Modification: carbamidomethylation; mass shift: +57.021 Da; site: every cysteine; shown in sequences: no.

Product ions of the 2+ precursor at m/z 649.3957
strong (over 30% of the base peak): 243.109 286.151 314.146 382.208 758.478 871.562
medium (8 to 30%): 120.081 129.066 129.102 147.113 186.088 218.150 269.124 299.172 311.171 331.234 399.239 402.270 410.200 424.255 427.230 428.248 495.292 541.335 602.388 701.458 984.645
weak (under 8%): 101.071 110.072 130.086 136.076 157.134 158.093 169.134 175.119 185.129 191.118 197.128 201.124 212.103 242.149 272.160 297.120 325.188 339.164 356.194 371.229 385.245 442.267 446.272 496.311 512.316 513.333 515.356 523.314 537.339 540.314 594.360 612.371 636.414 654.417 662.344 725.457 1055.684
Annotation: [(147.113, "y1+ +K"), (218.150, "y2+ +A"), (331.234, "y3+ +I"), (402.270, "y4+ +A"), (515.356, "y5+ +L"), (602.388, "y6+ +S"), (701.458, "y7+ +V"), (758.478, "y8+ +G"), (871.562, "y9+ +L"), (984.645, "y10+ +I"), (1055.684, "y11+ +A"), (129.066, "b2+ +GA"), (243.109, "b3+ +N"), (314.146, "b4+ +A"), (427.230, "b5+ +I"), (540.314, "b6+ +L"), (129.102, "y1-H2O+"), (130.086, "y1-NH3+"), (201.124, "y2-NH3+"), (385.245, "y4-NH3+"), (371.229, "y8-NH3++"), (612.371, "y13-NH3++"), (297.120, "b4-NH3+"), (410.200, "b5-NH3+"), (101.071, "a2+"), (286.151, "a4+"), (512.316, "a6+"), (157.134, "int. AI-CO"), (158.093, "int. AN-CO"), (185.129, "int. AI"), (186.088, "int. AN"), (272.160, "int. SLA"), (299.172, "int. NAI")]
Likeliest peptide: GANAILGVSLAIAK
Chance of being right: 99%
Competing matches: none in contention
Modifications: none
Formula: C58H104N16O17
Monoisotopic mass: 1296.7765 Da
Mass error: +0.2 ppm
Cleavages seen: 12 of 13
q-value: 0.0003
Protein: Enolase (BJF96_g7533, A0A2J8FR21)
Location: 107-120
Organism: Verticillium dahliae
Termini: one end was not made by the enzyme

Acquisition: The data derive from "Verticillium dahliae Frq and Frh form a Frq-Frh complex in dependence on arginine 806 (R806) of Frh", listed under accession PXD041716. organism=Verticillium dahliae JR2. Recorded for this sample: strain: JR2; material: mycelium; medium: simulated xylem medium; time: 2 days; extract: GFP pull-down eluate. Protease for the digest: trypsin. For these measurements the instrument was Q Exactive HF. Processing: isotope clusters collapsed and converted to charge 1; other peaks left as measured.